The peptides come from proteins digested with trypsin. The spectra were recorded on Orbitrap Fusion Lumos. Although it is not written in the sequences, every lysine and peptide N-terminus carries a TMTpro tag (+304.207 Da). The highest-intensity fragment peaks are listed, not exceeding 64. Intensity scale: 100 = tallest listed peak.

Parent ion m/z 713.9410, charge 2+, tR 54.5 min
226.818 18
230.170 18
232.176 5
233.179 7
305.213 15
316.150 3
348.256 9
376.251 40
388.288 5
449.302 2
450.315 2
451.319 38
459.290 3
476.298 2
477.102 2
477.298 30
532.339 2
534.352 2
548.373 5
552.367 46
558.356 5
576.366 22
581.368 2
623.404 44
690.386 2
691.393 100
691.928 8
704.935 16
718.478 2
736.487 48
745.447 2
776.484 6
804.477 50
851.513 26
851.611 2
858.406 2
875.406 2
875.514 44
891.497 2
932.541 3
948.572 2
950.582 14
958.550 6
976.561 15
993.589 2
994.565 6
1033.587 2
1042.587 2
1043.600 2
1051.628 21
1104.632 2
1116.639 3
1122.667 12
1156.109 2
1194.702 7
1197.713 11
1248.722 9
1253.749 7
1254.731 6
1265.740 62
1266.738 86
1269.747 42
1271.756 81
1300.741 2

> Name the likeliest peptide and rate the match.
1) ATVDIATK | 0.99

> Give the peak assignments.
tag ion 305.213
internal TVD 316.150
a1 348.256
b1 376.251
a2 449.302
y1 451.319
b2-H2O 459.290
b2 477.298
y2-H2O 534.352
a3 548.373
y2 552.367
b3-H2O 558.356
b3 576.366
y3 623.404
b4 691.393
parent-H2O++ 704.935
y4-H2O 718.478
y4 736.487
a5 776.484
b5 804.477
y5 851.513
b6 875.514
a7 948.572
y6 950.582
b7-H2O 958.550
b7 976.561
y7 1051.628

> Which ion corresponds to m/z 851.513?
m/z: 851.513 | Ion: y5 | Description: the last 5 residues (DIATK), charge 1+

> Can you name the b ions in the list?
b1, b2, b3, b4, b5, b6 and b7.